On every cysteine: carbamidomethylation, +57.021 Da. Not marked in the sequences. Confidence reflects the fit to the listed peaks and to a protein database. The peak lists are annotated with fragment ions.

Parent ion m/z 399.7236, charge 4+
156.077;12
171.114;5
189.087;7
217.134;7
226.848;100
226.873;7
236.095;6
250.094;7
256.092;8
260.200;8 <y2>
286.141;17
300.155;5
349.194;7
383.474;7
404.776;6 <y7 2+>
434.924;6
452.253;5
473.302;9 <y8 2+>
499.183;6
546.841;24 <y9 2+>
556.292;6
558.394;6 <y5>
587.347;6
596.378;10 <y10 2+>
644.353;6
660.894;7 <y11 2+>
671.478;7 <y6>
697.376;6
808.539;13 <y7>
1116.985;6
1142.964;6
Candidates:
1) MGSEVFHHLAKVLK | 99%
Modified residues: none
Molecular formula: C73H118N20O18S
Calculated mass: 1594.8654 Da
Precursor mass error: -0.0 ppm
Intensity explained: 27%
Bonds covered: 8 of 13
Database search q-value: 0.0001
Observed mass: 1594.865 Da

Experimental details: The specimen is from Escherichia coli. Experimental condition: material: cells. The enzyme used for digestion was trypsin. The method of fragmentation was HCD.